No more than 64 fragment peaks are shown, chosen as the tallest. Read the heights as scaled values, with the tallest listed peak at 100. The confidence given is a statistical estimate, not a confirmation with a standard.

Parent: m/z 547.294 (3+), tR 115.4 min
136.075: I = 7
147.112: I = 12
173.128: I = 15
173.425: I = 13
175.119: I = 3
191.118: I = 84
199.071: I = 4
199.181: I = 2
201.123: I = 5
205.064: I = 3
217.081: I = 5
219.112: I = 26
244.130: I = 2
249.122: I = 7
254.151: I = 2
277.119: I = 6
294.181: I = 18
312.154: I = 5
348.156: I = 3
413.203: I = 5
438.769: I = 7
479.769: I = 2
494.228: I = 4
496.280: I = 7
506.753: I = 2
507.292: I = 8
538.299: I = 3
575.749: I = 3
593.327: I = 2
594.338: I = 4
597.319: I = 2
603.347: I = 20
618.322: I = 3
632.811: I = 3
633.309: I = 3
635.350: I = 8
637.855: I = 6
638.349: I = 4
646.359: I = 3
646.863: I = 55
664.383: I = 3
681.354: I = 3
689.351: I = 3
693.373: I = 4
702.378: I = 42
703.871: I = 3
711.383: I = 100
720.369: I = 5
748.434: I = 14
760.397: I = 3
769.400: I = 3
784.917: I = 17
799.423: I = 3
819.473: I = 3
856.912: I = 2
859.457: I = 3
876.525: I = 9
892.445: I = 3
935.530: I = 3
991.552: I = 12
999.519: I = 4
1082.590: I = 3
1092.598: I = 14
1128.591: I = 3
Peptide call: AFESLTDKLQNVFK
Posterior probability: 99%
Not ruled out: none
Elemental formula: C75H118N18O23 | Theoretical neutral mass: 1638.8617 Da | Explained intensity: 82% | Protein match: Signal recognition particle protein (ffh, C0D9Z5) | Position in protein: 2-15 | Protein's organism: [Clostridium] asparagiforme | Measured neutral mass: 1638.860 Da | Order not fixed by the main ion series: N11-V12
Annotation:
y1: 147.112
internal SL-CO: 173.128
a2: 191.118
internal ES-H2O: 199.071
internal SL: 201.123
internal ES: 217.081
b2: 219.112
internal DK: 244.130
internal FE-CO: 249.122
y4^2+: 254.151
internal FE: 277.119
y2: 294.181
b3: 348.156
y7^2+: 438.769
y8^2+: 496.280
y4: 507.292
y10-H2O^2+: 594.338
y10^2+: 603.347
y5-NH3: 618.322
y5: 635.350
y11-H2O^2+: 637.855
y11-NH3^2+: 638.349
y11^2+: 646.863
y12-H2O^2+: 702.378
y12^2+: 711.383
y6: 748.434
y13^2+: 784.917
y7: 876.525
b8: 892.445
y8: 991.552
y9: 1092.598

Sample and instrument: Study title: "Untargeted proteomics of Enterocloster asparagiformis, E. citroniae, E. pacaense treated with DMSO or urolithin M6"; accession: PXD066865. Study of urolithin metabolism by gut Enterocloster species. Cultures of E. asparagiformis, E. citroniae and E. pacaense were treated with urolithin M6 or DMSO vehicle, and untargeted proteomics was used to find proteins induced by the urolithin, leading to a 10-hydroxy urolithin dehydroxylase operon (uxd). Conditions of this sample: material: cell lysate; treatment: vehicle (DMSO); time: 4 h. Protein cleavage by trypsin. The instrument used was Orbitrap Fusion.